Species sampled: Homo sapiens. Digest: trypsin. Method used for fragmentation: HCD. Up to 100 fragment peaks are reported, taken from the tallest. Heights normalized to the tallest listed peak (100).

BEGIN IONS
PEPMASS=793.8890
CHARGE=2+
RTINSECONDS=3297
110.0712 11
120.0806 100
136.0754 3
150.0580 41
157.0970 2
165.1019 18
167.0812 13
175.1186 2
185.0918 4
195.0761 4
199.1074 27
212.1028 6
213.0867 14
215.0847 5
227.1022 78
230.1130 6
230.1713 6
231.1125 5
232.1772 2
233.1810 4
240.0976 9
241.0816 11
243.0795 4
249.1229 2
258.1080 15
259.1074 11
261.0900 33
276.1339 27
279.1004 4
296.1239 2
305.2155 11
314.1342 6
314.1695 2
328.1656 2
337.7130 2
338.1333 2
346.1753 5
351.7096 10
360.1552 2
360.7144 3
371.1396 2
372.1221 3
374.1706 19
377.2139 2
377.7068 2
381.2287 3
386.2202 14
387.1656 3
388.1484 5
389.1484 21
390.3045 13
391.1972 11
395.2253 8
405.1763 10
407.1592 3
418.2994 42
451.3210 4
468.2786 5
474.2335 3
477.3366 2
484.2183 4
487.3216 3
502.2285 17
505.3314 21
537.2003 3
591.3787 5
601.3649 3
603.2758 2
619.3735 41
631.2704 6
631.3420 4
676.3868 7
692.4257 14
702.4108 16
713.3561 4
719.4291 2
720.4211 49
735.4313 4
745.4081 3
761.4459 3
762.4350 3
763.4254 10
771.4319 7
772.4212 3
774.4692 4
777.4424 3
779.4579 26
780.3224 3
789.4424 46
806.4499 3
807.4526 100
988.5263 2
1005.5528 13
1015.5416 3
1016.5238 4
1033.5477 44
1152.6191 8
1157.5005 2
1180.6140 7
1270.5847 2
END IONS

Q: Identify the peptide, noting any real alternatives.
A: (tmtpro)-LSNTSPEFQEM - 0.99

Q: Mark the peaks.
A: 150.0580 = y1; 279.1004 = y2; 407.1592 = y3; 780.3224 = y6; 418.2994 = b1; 505.3314 = b2; 619.3735 = b3; 720.4211 = b4; 807.4526 = b5; 1033.5477 = b7; 1180.6140 = b8; 261.0900 = y2-H2O; 389.1484 = y3-H2O; 537.2003 = y4-NH3; 487.3216 = b2-H2O; 601.3649 = b3-H2O; 702.4108 = b4-H2O; 789.4424 = b5-H2O; 1015.5416 = b7-H2O; 1016.5238 = b7-NH3; 390.3045 = a1; 477.3366 = a2; 591.3787 = a3; 692.4257 = a4; 779.4579 = a5; 1005.5528 = a7; 1152.6191 = a8; 157.0970 = internal-SP-CO; 167.0812 = internal-SP-H2O; 185.0918 = internal-SP; 199.1074 = internal-PE-CO; 227.1022 = internal-PE; 230.1130 = internal-QE-CO; 240.0976 = internal-QE-H2O; 258.1080 = internal-QE; 276.1339 = internal-FQ; 296.1239 = internal-SPE-H2O; 314.1342 = internal-SPE; 374.1706 = internal-PEF; 387.1656 = internal-EFQ-H2O; 405.1763 = internal-EFQ; 502.2285 = internal-PEFQ; 631.2704 = internal-PEFQE; 120.0806 = imm. F; 305.2155 = cleaved tag